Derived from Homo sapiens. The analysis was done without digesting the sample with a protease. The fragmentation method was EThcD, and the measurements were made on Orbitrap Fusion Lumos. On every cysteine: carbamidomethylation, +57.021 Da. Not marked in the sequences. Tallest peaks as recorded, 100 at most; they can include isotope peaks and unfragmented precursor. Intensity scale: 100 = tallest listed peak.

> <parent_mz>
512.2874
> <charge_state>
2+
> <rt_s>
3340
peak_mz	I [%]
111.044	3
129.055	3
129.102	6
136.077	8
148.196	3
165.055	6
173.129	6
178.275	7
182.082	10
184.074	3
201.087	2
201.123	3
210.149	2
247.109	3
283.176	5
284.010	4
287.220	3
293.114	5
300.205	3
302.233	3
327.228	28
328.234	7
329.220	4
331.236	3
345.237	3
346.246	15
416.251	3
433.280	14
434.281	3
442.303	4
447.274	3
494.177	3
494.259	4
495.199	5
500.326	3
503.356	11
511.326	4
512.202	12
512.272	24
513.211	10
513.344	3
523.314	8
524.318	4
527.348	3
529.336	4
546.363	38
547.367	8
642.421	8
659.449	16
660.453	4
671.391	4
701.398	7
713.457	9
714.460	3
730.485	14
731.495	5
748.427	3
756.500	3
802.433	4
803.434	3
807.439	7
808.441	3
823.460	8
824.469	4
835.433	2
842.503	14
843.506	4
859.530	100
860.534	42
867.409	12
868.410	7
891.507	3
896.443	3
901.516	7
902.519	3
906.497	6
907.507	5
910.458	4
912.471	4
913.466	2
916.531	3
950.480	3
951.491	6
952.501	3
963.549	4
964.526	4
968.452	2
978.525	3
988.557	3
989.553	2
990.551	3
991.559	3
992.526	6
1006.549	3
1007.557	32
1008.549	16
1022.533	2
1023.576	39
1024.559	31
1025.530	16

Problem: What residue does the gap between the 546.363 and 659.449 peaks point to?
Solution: It works out to 113.086, which fits leucine or isoleucine (L/I) (residue mass 113.084).

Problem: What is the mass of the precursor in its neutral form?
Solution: 1022.560 Da, the result of (m/z minus 1.00728) times 2.

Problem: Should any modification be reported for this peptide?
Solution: Modifications to report: none.

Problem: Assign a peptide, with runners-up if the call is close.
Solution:
  TVKSILAEY - secure, 99%

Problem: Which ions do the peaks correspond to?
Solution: 136.08 is imm Y | 173.13 is a_2 | 182.08 is y_1 | 201.09 is int(AE) | 201.12 is b_2 | 293.11 is y_2-H2O | 329.22 is b_3 | 345.24 is c_3-H | 346.25 is c_3 | 416.25 is b_4 | 433.28 is c_4 | 434.28 is c_4 isotope | 442.30 is int(KSIL) | 529.34 is b_5 | 546.36 is c_5 | 547.37 is c_5 isotope | 642.42 is b_6 | 659.45 is c_6 | 660.45 is c_6 isotope | 713.46 is b_7 | 714.46 is b_7 isotope | 730.49 is c_7 | 807.44 is z_7 | 808.44 is z_7 isotope | 823.46 is y_7 | 824.47 is y_7 isotope | 842.50 is b_8 | 843.51 is b_8 isotope | 859.53 is c_8 | 860.53 is c_8 isotope | 1023.58 is p

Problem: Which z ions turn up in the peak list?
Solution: z7.